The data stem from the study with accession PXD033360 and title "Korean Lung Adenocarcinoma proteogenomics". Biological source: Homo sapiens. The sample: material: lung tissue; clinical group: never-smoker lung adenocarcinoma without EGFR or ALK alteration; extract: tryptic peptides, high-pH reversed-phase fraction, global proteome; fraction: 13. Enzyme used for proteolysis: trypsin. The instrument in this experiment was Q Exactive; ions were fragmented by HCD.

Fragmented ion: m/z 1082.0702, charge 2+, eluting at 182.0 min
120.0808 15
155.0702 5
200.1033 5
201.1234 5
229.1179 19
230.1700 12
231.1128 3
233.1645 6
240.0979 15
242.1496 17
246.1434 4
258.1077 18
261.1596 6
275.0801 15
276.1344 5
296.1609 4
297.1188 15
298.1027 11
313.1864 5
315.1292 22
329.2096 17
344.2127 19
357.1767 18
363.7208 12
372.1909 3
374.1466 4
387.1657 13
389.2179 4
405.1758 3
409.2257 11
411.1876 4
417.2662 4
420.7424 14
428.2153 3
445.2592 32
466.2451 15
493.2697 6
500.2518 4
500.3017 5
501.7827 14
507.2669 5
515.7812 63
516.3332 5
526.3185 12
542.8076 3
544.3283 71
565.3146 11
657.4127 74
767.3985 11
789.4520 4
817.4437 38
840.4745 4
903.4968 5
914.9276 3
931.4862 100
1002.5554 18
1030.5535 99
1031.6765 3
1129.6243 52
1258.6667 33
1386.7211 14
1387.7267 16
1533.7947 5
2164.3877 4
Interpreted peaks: {"b1 +(tmt)-N": 344.2127, "b2 +T": 445.2592, "b3 +V": 544.3283, "b4 +L": 657.4127, "b5 +C(cam)": 817.4437, "b6 +N": 931.4862, "b7 +V": 1030.5535, "b8 +V": 1129.6243, "b9 +E": 1258.6667, "b10 +Q": 1386.7211, "b11 +F": 1533.7947, "b3-H2O": 526.3185, "a2": 417.2662, "a3": 516.3332, "a5": 789.4520, "a6": 903.4968, "a7": 1002.5554, "QA internal": 200.1033, "TV internal": 201.1234, "VE internal": 229.1179, "FL-CO internal": 233.1645, "EQ-H2O internal": 240.0979, "LQ internal": 242.1496, "EQ internal": 258.1077, "FL internal": 261.1596, "C(cam)N internal": 275.0801, "QF internal": 276.1344, "NVV internal": 313.1864, "QAD internal": 315.1292, "VEQ internal": 357.1767, "C(cam)NV internal": 374.1466, "EQF-H2O internal": 387.1657, "QFL internal": 389.2179, "EQF internal": 405.1758, "LQAD internal": 428.2153, "immonium F": 120.0808, "tag ion": 230.1700, "b10 M+1": 1387.7267}
Plausible peptides:
  (tmt)-NTVLC(cam)NVVEQFLQADLA (confidence 0.99)
Calculated mass: 2162.1244 Da; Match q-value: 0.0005; Source protein: E3 ubiquitin/ISG15 ligase TRIM25 (TRIM25, Q14258); Residues: 66-82; Order not shown by the fragments: L12-A17